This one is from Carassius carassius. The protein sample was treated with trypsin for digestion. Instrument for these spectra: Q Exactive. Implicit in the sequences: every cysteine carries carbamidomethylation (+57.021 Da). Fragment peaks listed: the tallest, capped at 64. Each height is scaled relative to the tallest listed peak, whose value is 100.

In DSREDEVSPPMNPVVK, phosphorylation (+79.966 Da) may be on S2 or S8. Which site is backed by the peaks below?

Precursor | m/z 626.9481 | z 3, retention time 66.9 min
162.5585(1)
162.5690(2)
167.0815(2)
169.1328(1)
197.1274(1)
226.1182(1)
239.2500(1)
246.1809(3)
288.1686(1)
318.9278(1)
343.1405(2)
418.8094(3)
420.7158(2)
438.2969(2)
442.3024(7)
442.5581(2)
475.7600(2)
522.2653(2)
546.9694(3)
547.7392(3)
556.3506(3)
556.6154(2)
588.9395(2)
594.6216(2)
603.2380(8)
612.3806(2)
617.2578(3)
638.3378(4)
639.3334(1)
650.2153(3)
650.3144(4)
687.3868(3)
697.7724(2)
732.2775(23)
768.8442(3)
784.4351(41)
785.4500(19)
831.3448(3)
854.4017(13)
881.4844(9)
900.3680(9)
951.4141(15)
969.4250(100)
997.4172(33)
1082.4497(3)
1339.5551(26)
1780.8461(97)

The modified site is S8, giving DSREDEVS(+79.97)PPMNPVVK. The modification must be on S8, not on S2, to fit b5 at 603.2380, b6 at 732.2775 and b7 at 831.3448.

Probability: 0.99
Explained peaks:
246.1809	y2
343.1405	PMN internal
442.3024	y4
475.7600	y9-H3PO4²⁺
547.7392	b10-H3PO4²⁺
556.3506	y5
603.2380	b5
687.3868	y6
732.2775	b6
784.4351	y7
831.3448	b7
881.4844	y8
900.3680	b8-H3PO4
997.4172	b9-H3PO4
1339.5551	b12-H3PO4